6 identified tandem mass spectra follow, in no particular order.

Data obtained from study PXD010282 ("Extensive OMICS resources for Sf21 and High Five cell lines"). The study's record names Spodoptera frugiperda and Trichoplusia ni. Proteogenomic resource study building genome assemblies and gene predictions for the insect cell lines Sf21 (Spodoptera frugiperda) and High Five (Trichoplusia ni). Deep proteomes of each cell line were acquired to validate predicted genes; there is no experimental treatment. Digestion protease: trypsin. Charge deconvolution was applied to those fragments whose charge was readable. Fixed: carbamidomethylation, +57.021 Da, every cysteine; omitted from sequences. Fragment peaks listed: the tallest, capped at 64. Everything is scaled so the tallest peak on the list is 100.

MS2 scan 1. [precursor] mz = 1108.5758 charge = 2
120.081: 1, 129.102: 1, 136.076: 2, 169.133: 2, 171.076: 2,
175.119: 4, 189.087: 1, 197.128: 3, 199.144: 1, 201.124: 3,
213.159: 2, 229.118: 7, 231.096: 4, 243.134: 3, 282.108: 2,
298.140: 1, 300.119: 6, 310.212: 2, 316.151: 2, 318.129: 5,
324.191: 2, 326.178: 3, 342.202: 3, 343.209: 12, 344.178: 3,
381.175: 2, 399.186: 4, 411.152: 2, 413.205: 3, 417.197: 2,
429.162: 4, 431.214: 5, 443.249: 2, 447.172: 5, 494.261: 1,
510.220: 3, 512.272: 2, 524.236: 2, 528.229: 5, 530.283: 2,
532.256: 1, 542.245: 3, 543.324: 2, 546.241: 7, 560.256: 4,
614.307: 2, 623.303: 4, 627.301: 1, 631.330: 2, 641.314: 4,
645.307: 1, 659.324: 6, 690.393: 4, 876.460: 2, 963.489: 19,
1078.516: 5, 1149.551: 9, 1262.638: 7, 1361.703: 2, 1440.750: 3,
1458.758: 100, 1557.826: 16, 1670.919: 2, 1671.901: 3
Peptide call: VESTEIVPVIADSGEFSIPAR (high, 99%)
Mass error: -0.1 ppm; Matched intensity: 85%; Order not shown by the fragments: V1-E2, G14-E15, S17-I18, P19-A20
Peak annotations: 1458.76 y14+, 963.49 y9+, 1557.83 y15+, 343.21 y3+, 1149.55 y11+, 1262.64 y12+, 546.24 b5+, 229.12 b2+, 300.12 EST-H2O internal, 659.32 b6+, 1078.52 y10+, 318.13 EST internal, 447.17 ESTE internal, 431.21 STEI internal, 528.23 b5-H2O+, 175.12 y1+, 231.10 TE internal, 641.31 b6-H2O+, 399.19 b4-H2O+, 623.30 y12-NH3++, 690.39 y6+, 1440.75 y14-H2O+, 197.13 VP internal, 243.13 EI internal, 342.20 EIV internal, 201.12 a2+, 213.16 IV internal, 316.15 b3+, 169.13 VP-CO internal, 171.08 ST-H2O internal, 1361.70 y13+, 417.20 b4+, 543.32 y5+, 1670.92 y16+, 631.33 a6+, 876.46 y8+, 324.19 EIV-H2O internal, 443.25 TEIV internal, 310.21 IVP internal, 120.08 imm. F, 298.14 b3-H2O+, 189.09 ST internal

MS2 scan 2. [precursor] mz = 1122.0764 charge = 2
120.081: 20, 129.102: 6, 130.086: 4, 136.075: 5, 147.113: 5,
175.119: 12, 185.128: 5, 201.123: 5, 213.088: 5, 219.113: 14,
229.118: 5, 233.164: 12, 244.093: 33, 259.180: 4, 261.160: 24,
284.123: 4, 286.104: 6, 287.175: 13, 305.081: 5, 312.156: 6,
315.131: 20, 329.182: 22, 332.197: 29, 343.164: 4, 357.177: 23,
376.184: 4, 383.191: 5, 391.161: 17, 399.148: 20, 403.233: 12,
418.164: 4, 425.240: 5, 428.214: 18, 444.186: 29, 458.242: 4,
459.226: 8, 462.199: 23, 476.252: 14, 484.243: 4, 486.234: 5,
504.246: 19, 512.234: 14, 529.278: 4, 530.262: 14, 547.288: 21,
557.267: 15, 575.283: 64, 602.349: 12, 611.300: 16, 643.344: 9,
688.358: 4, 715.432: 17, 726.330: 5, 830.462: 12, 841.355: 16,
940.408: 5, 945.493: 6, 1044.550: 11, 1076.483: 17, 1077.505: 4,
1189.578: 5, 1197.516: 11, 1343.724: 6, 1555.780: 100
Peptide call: AGDIFAIPDADIVDDLNEVLK (high, 99%)
Mass error: +0.6 ppm; Matched intensity: 67%; Order not shown by the fragments: A1-D3, P8-D9, A10-I12, N17-L20
Peak annotations: 1555.78 y14+, 575.28 b6+, 244.09 b3+, 332.20 IFA internal, 261.16 IF internal, 357.18 b4+, 329.18 a4+, 547.29 a6+, 120.08 imm. F, 399.15 PDAD internal, 504.25 b5+, 715.43 y6+, 611.30 PDADIV internal, 557.27 b6-H2O+, 476.25 a5+, 219.11 FA internal, 512.23 PDADI internal, 602.35 y5+, 830.46 y7+, 233.16 IF-CO internal, 1044.55 y9+, 945.49 y8+, 129.10 y1-H2O+, 1343.72 y12+, 147.11 y1+, 185.13 AI internal, 486.23 b5-H2O+, 201.12 DI-CO internal, 229.12 DI internal, 213.09 PD internal, 284.12 PDA internal, 130.09 y1-NH3+, 343.16 DLN internal, 688.36 b7+, 376.18 DIF internal

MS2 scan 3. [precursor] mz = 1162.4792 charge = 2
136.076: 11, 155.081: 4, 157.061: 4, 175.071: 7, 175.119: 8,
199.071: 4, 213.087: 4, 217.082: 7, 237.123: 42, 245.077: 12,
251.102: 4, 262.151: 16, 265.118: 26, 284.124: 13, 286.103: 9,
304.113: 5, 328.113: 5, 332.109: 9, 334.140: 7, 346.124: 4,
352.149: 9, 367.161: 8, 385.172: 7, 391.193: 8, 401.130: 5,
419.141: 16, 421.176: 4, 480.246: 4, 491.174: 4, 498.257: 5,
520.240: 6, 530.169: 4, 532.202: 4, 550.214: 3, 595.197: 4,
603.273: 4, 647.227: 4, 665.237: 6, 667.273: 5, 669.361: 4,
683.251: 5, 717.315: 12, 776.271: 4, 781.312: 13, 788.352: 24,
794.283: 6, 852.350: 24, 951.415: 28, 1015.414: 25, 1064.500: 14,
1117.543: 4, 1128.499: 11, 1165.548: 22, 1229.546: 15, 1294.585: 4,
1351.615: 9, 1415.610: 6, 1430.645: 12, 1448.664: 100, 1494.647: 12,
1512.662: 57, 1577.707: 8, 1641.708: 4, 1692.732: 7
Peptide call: TYSSEDEPGETLYANM[+15.9949]EESR (high, 99%)
Mass error: +0.2 ppm; Matched intensity: 91%; Order not shown by the fragments: T1-Y2, S4-D6, G9-E10
Peak annotations: 1448.66 y13-CH4SO+, 1512.66 y13+, 237.12 a2+, 951.42 y8-CH4SO+, 265.12 b2+, 1015.41 y8+, 852.35 y7+, 788.35 y7-CH4SO+, 1165.55 y10-CH4SO+, 262.15 y2+, 419.14 SSED internal, 1229.55 y10+, 1064.50 y9-CH4SO+, 781.31 y6+, 284.12 EPG internal, 1494.65 y13-H2O+, 717.32 y6-CH4SO+, 245.08 ED internal, 136.08 imm. Y, 1128.50 y9+, 286.10 SSE-H2O internal, 352.15 b3+, 332.11 SED internal, 1351.62 y12-CH4SO+, 175.12 y1+, 391.19 y3+, 1577.71 y14-CH4SO+, 1692.73 y15-CH4SO+, 175.07 SS internal, 217.08 SE internal, 385.17 PGET internal, 334.14 b3-H2O+, 1415.61 y12+, 520.24 y4+, 665.24 b6-H2O+, 794.28 b7-H2O+, 667.27 y5+, 328.11 EES-H2O internal, 683.25 b6+, 304.11 SSE internal, 498.26 PGETL internal, 603.27 y5-CH4SO+, 1294.59 y11-CH4SO+, 155.08 PG internal, 346.12 EES internal, 157.06 SS-H2O internal, 251.10 YS internal, 421.18 b4-H2O+, 1641.71 y14+, 199.07 SE-H2O internal, 550.21 b5-H2O+

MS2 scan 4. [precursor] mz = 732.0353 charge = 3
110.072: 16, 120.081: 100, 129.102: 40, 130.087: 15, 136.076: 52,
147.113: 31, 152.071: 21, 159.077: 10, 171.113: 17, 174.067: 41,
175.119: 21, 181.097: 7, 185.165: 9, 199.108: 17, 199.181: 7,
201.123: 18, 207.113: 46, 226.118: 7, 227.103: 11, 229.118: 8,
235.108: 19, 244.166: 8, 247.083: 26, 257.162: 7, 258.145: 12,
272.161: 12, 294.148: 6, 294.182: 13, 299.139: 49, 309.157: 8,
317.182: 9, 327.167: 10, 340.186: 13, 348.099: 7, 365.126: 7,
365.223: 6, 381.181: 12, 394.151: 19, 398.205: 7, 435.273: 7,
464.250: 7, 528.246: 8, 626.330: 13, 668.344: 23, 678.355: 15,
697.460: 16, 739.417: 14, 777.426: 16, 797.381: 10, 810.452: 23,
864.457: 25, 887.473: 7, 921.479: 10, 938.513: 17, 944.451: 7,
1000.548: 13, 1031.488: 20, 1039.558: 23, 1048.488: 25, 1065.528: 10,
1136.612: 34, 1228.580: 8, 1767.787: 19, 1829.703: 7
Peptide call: TGLFNKPELVSFEGFFSM[+15.9949]K (fairly high, 90%)
Mass error: +1.1 ppm; Matched intensity: 29%; Order not shown by the fragments: T1-G2, F4-L9, V10-F15
Peak annotations: 120.08 imm. F, 129.10 y1-H2O+, 147.11 y1+, 668.34 y6-CH4SO+, 1031.49 y9-CH4SO+, 130.09 y1-NH3+, 1000.55 b9+, 381.18 y3+, 272.16 b3+, 159.08 b2+, 797.38 y7-CH4SO+, 317.18 y3-CH4SO+, 528.25 y4+, 244.17 a3+, 944.45 y8-CH4SO+, 464.25 y4-CH4SO+, 294.15 y2+

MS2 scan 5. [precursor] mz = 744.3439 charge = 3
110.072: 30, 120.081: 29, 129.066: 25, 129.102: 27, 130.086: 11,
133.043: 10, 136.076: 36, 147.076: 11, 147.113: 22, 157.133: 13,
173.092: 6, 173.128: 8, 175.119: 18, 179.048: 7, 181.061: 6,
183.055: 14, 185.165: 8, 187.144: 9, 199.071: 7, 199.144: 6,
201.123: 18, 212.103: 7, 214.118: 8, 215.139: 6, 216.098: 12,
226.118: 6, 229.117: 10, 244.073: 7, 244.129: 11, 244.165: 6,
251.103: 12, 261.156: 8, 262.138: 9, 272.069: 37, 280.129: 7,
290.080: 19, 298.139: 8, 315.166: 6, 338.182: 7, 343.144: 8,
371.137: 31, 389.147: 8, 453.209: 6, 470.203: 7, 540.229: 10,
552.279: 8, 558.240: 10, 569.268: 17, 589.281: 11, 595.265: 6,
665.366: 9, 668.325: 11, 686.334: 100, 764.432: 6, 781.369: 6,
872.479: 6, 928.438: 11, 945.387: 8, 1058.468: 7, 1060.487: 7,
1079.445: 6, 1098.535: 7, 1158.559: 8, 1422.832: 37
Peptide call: ECVVLSIDHVYDDPPTEDK (fairly high, 90%)
Mass error: -0.0 ppm; Matched intensity: 52%; Order not shown by the fragments: E1-C2, V4-V10, Y11-D13, P15-E17
Peak annotations: 686.33 y6+, 272.07 b2-H2O+, 136.08 imm. Y, 371.14 b3-H2O+, 110.07 imm. H, 129.10 y1-H2O+, 147.11 y1+, 290.08 b2+, 201.12 LS internal, 668.33 y6-H2O+, 130.09 y1-NH3+, 589.28 y5+, 244.13 y2-H2O+, 229.12 ID internal, 133.04 imm. C(cam), 540.23 y9++, 262.14 y2+, 389.15 b3+, 173.13 LS-CO internal, 470.20 b4-H2O+, 1079.45 y9+, 453.21 SIDH internal, 199.14 VV internal

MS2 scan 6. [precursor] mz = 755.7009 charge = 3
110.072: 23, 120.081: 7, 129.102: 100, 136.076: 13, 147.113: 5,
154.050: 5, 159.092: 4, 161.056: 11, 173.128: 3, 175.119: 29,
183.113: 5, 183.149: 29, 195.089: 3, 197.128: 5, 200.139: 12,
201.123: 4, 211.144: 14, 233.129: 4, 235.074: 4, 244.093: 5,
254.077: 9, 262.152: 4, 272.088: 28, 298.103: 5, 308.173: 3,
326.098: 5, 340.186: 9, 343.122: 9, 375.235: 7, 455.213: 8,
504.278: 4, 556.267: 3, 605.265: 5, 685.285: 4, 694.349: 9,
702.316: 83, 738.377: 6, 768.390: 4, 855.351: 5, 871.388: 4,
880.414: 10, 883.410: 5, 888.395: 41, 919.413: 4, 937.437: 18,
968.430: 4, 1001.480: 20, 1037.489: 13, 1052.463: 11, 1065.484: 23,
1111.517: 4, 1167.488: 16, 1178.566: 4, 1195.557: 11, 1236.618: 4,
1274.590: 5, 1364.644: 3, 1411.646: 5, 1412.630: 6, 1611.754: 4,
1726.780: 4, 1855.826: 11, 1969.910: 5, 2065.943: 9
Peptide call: AKPLEDTVTDGHLWPSNNDR (high, 98%)
Mass error: -0.6 ppm; Matched intensity: 50%; Order not shown by the fragments: A1-K2, P3-L4, T7-V8, T9-D10, G11-H12, S16-D19
Peak annotations: 702.32 y6+, 888.40 y7+, 175.12 y1+, 183.15 PL-CO internal, 110.07 imm. H, 1001.48 y8+, 211.14 PL internal, 1037.49 b19-NH3++, 200.14 b2+, 1195.56 y10+, 1855.83 y16+, 340.19 PLE internal, 2065.94 y18+, 455.21 PLED internal, 197.13 b4-NH3++, 605.27 y5+, 183.11 b2-NH3+, 1411.65 y12+, 685.29 y6-NH3+, 1726.78 y15+, 159.09 imm. W, 919.41 y16-H2O++, 1611.75 y14+, 201.12 TV internal, 173.13 TV-CO internal, 308.17 GHL internal, 195.09 GH internal